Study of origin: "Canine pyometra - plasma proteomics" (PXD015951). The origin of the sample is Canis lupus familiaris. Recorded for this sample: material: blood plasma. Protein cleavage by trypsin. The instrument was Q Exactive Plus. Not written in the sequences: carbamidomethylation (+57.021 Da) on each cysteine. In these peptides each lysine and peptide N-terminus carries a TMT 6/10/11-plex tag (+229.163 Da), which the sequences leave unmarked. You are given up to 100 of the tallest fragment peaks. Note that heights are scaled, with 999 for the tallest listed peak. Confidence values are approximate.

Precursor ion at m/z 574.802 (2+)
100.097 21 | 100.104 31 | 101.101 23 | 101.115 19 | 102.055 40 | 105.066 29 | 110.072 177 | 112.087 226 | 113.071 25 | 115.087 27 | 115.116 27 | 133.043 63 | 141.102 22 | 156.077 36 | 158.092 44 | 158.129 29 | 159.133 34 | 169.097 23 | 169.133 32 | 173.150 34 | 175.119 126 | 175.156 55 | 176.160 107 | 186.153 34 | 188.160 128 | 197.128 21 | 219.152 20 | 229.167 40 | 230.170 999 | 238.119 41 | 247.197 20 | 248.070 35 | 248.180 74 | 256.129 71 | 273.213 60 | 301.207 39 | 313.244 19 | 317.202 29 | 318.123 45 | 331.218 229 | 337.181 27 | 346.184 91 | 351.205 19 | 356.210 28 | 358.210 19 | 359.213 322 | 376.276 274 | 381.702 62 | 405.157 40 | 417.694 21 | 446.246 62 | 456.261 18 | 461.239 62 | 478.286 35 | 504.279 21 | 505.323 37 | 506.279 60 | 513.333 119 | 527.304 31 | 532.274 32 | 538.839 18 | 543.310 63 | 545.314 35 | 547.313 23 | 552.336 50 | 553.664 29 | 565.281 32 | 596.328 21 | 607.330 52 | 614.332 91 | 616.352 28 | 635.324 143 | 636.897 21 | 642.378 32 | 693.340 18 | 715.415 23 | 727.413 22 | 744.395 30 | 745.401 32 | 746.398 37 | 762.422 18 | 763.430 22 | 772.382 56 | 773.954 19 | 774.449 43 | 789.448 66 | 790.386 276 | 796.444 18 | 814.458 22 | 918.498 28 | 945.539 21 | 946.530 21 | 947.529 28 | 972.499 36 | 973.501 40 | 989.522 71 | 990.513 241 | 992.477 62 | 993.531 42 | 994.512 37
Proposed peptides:
#1 EPASISCR: 99%
Modified residues: only the fixed ones
Elemental formula: C44[13C]4H82N13[15N]O16S
Theoretical neutral mass: 1147.5858 Da
Bonds covered: 7 of 7
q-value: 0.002
Measured neutral mass: 1147.589 Da
Identified fragments: 175.12 y1+, 693.34 y6+, 790.39 y7+, 359.21 b1+, 456.26 b2+, 527.30 b3+, 614.33 b4+, 727.41 b5+, 814.46 b6+, 158.09 y1-NH3+, 318.12 y2-NH3+, 405.16 y3-NH3+, 772.38 y7-H2O+, 596.33 b4-H2O+, 796.44 b6-H2O+, 331.22 a1+, 238.12 int. PAS-H2O, 256.13 int. PAS, 102.06 imm(E), 112.09 imm(R-NH3), 133.04 imm(C(cam)), 230.17 whole tag